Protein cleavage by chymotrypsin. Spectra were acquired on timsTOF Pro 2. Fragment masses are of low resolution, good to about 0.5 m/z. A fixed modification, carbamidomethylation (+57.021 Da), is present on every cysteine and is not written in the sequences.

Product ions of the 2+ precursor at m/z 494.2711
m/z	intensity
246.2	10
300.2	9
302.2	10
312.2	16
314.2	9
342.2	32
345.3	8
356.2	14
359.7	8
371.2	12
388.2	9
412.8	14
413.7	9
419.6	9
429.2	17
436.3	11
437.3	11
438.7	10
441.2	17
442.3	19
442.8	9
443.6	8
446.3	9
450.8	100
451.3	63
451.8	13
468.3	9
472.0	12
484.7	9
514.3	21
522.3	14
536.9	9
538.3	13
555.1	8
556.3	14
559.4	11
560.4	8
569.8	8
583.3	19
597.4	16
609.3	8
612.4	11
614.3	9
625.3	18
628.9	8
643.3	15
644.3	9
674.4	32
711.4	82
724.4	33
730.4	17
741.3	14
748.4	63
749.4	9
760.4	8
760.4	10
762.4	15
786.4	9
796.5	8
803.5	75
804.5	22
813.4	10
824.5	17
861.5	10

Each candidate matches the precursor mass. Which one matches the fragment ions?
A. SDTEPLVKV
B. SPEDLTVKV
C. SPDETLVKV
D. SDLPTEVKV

The answer is B, SPEDLTVKV. Series b and y, matched ions: 5 for A, 10 for B, 8 for C and 6 for D.

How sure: 99%
Fragment assignments: y2 at 246.2, b3 at 314.2, y3 at 345.3, b4 at 429.2, y4 at 446.3, y8^2 at 450.8, y5 at 559.4, b6-18 at 625.3, b6 at 643.3, y6 at 674.4, b7-18 at 724.4, y7 at 803.5, y7+i at 804.5